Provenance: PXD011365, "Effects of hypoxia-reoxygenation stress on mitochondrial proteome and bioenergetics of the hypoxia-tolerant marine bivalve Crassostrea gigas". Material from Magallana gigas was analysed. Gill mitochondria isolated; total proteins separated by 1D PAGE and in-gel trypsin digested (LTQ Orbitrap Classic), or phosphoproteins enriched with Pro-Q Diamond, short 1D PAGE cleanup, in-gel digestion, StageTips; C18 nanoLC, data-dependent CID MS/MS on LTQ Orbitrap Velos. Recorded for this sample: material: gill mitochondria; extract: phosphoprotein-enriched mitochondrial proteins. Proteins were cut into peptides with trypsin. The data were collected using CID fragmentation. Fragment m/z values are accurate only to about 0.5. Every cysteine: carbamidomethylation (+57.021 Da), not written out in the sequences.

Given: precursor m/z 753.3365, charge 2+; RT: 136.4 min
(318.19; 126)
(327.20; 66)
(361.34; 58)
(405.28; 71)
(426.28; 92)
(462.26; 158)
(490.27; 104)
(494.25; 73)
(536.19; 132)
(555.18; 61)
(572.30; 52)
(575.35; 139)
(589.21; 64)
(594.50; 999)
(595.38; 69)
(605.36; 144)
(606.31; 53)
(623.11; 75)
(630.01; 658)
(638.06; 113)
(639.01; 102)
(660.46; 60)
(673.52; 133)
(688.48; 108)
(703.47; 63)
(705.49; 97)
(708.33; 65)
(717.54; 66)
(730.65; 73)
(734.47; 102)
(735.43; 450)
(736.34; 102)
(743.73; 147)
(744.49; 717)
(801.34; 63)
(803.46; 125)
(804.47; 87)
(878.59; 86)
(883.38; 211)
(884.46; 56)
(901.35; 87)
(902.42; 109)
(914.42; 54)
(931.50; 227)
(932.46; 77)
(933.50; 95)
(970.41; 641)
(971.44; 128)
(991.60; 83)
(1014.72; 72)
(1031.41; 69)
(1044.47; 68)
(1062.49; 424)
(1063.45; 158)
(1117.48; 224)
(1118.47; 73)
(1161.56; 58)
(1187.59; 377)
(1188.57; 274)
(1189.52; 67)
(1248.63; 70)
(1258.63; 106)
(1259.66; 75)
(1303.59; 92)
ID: AMDAFSMFDETIK
Posterior probability: 0.99
PTMs: none | Molecular formula: C66H100N14O22S2 | Bonds covered: 8 of 12 | Neutral mass: 1504.658 Da | Residues whose order the peaks leave open: A1-M2, M7-F8, T11-K13
Peak assignments:
- precursor-H2O²⁺, 744.49
- y_8, 970.41
- y_10, 1188.57
- y_9, 1117.48
- y_7, 883.38
- y_5, 605.36
- b_5, 536.19
- y_8 isotope, 971.44
- b_3, 318.19
- y_4, 490.27
- y_11, 1303.59
- b_8, 901.35
- b_6, 623.11
- y_9 isotope, 1118.47
- y_10 isotope, 1189.52
- y_3, 361.34
- y_7 isotope, 884.46
- y_5 isotope, 606.31